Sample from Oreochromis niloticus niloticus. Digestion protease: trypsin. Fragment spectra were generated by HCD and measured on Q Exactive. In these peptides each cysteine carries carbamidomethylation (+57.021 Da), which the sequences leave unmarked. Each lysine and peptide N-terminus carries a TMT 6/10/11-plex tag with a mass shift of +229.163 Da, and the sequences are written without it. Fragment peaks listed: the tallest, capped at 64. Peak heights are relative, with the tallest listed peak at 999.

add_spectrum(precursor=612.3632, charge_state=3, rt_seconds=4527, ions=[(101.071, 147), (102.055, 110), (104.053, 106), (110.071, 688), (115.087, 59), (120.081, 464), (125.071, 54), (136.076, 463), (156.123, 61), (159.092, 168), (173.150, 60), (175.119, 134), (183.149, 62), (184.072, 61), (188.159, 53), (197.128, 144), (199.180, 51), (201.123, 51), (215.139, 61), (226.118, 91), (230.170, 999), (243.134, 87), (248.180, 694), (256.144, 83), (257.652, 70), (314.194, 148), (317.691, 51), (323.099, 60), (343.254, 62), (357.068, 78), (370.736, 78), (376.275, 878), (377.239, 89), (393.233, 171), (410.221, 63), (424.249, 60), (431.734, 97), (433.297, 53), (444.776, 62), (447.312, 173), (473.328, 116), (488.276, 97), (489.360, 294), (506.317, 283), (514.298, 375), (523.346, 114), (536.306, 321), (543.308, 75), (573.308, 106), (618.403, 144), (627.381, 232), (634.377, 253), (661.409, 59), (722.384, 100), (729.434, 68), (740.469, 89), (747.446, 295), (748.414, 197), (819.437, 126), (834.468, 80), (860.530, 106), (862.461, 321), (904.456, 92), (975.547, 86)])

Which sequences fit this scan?
YLQNNLIEEIK
Posterior probability: 99%
Other candidates: none close

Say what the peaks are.
230.170 (intact tag), 376.275 (y1+), 136.076 (imm Y), 862.461 (b5+), 747.446 (y4+), 489.360 (y2+), 506.317 (b2+), 634.377 (b3+), 748.414 (b4+), 393.233 (b1+), 101.071 (imm Q), 618.403 (y3+), 102.055 (imm E), 860.530 (y5+), 975.547 (b6+), 834.468 (a5+), 729.434 (y4-H2O+)

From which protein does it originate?
Lumican (LUM, A0A669EQ72), residues 114 to 124.